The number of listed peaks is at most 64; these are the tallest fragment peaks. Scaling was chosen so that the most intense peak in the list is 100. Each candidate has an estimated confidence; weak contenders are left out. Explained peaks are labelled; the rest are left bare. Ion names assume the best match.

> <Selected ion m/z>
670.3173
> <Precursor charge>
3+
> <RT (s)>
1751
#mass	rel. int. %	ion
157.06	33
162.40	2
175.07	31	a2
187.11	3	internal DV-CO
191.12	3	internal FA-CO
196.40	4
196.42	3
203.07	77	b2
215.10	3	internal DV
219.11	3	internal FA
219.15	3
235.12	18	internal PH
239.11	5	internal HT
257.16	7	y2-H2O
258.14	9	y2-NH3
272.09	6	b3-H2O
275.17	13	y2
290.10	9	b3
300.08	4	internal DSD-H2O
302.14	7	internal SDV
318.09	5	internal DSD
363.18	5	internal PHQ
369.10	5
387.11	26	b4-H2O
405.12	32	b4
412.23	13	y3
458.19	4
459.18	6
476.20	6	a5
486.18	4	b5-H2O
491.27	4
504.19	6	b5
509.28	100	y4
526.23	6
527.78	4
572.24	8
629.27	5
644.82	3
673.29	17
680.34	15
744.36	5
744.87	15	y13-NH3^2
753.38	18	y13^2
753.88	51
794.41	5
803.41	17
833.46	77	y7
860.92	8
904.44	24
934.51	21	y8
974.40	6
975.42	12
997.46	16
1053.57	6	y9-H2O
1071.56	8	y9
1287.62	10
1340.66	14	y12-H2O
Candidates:
1. SDSDVFASEHTPNIPHQK | 99%
Modified residues: none | Calculated monoisotopic mass: 2007.9286 Da | Protein: Ubiquitin carboxyl-terminal hydrolase (SMACR_09023, A0A8S8ZXH7) | Position in protein: 367-384 | Organism: Sordaria macrospora | Residues whose order the peaks leave open: S1-D2, F6-E9, P12-I14, Q17-K18

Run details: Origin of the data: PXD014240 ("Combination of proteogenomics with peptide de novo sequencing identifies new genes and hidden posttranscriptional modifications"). Species of origin: Sordaria macrospora. The sample: strain: R19027 (wild type); genotype: wild type; genome: PRJNA391581; material: mycelium; time: 7 days; medium: BMM liquid medium; method: trypsin digestion, pH 8. enzyme=trypsin.